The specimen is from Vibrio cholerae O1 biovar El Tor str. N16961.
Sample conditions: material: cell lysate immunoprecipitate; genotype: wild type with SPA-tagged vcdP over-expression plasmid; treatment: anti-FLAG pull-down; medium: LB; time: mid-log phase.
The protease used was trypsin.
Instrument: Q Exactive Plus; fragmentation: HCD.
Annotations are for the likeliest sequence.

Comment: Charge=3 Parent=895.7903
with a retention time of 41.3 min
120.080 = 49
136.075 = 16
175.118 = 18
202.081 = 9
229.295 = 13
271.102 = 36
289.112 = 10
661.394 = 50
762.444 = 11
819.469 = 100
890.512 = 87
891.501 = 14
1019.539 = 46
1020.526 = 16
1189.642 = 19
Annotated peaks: 175.12 y1 +R; 661.39 y5; 762.44 y6 +T; 819.47 y7 +G; 890.51 y8 +A; 1019.54 y9 +E; 1189.64 y11 +GL; 202.08 b2 +SN; 289.11 b3 +S; 271.10 b3-H2O; 120.08 immonium F; 136.08 immonium Y
Candidates:
1. SNSISFNLVADNSFGLEAGTPILYR: 0.90
PTMs: none | Elemental formula: C120H185N31O39 | Error: +1.7 ppm | Backbone bonds with an ion: 9 of 24 | From protein: Mce/MlaD domain-containing protein (VC_1501, Q9KRY2) | Taxon: Vibrio cholerae | Precursor neutral mass: 2684.349 Da